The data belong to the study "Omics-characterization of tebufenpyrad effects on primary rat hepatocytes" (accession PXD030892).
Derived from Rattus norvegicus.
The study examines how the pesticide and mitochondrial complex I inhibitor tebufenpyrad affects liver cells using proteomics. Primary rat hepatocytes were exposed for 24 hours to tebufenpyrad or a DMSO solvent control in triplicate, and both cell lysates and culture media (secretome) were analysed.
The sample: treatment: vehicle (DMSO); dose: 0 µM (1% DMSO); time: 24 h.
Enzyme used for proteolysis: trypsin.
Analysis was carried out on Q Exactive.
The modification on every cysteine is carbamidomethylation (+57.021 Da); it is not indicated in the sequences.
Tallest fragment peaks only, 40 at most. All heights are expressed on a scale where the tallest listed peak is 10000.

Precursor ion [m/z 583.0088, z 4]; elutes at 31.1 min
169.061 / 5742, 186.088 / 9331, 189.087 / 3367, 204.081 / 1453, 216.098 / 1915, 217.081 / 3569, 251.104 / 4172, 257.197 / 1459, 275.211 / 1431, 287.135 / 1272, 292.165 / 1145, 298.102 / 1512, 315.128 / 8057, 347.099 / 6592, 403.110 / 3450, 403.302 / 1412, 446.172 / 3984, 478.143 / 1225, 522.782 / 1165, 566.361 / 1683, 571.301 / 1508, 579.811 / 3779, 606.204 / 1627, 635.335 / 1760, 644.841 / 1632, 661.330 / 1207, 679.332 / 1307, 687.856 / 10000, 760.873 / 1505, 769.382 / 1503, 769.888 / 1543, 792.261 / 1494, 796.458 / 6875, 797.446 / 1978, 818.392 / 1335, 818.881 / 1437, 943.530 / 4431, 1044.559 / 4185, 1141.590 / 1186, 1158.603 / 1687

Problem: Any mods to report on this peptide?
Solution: None.

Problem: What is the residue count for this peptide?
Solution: The peptide is 19 residues long.

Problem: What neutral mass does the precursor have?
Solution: Neutral mass: 2328.006 Da; formula: (m/z − 1.00728) × 4.

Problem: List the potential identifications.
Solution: GQEMCADYSENTFTEYKKK
Reliability: 99%
Runners-up: none found

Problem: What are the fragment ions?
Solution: y(11)++ (687.86), b(2) (186.09), b(3) (315.13), y(6) (796.46), int. CAD (347.10), b(2)-NH3 (169.06), y(7) (943.53), y(8) (1044.56), int. YS (251.10), b(4) (446.17), y(9)++ (579.81), int. SE (217.08), int. SE-CO (189.09), int. NT (216.10), y(10)-H2O++ (635.34), y(9) (1158.60), y(4) (566.36), b(5) (606.20), y(12)++ isotope (769.89), b(3)-NH3 (298.10), y(9)-NH3++ (571.30), y(12)-NH3++ (760.87), y(12)++ (769.38), b(7) (792.26), y(2)-H2O (257.20), y(2) (275.21), y(3) (403.30), y(13)-NH3++ (818.39), y(11)-NH3++ (679.33), a(3) (287.14), int. MCAD (478.14), y(9)-NH3 (1141.59), y(8)++ (522.78), int. YK (292.17)

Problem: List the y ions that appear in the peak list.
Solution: y2, y3, y4, y6, y7, y8, y9, y11 and y12.

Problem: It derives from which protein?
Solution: Vitamin D-binding protein (Gc, P04276), residues 403 to 421.

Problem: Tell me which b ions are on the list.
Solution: b2, b3, b4, b5 and b7.

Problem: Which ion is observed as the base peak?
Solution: The peak at m/z 687.856 belongs to y(11)++, i.e. the last 11 residues (SENTFTEYKKK), charge 2+.